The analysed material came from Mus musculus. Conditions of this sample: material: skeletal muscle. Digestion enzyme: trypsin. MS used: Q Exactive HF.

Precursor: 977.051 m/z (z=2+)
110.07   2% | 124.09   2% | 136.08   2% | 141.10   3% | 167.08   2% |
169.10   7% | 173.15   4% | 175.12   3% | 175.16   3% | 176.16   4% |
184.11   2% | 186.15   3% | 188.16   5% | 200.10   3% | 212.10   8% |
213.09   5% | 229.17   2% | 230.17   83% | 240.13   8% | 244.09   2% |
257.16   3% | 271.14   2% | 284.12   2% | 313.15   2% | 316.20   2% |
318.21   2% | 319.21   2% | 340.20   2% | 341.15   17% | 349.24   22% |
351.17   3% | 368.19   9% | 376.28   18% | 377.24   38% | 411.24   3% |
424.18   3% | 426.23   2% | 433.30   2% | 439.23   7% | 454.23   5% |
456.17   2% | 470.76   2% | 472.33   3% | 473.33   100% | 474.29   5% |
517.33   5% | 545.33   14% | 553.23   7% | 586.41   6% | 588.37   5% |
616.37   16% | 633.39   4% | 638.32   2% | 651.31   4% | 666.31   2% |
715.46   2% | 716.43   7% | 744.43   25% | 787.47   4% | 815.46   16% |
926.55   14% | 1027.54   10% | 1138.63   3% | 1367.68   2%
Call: (tmt)-FPAAQAPDPNEIPK(tmt)
Confidence: confident, 99%
Competing matches: none
Elemental formula: C84[13C]8H143N19[15N]2O25 | Calculated mass: 1952.0773 Da | Intensity explained: 88% | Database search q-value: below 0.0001 | Taxon: Mus musculus | Order taken from the database: P7-D8, P9-N10
Peak annotations:
| m/z | ion |
|---|---|
| 141.10 | PA-CO internal |
| 169.10 | PA internal |
| 184.11 | PN-CO internal |
| 200.10 | AQ internal |
| 212.10 | PN internal |
| 213.09 | PD internal |
| 230.17 | intact tag |
| 240.13 | PAA internal |
| 244.09 | NE internal |
| 271.14 | AAQ internal |
| 284.12 | APD internal |
| 341.15 | PNE internal |
| 349.24 | a1 |
| 368.19 | PAAQ internal |
| 376.28 | y1 |
| 377.24 | b1 |
| 424.18 | PDPN internal |
| 439.23 | PAAQA internal |
| 454.23 | PNEI internal |
| 456.17 | DPNE internal |
| 473.33 | y2 |
| 474.29 | b2 |
| 517.33 | a3 |
| 545.33 | b3 |
| 553.23 | PDPNE internal |
| 586.41 | y3 |
| 588.37 | a4 |
| 616.37 | b4 |
| 666.31 | PDPNEI internal |
| 715.46 | y4 |
| 716.43 | a5 |
| 744.43 | b5 |
| 787.47 | a6 |
| 815.46 | b6 |
| 926.55 | y6 |
| 1027.54 | b8 |
| 1138.63 | y8 |
| 1367.68 | b11 |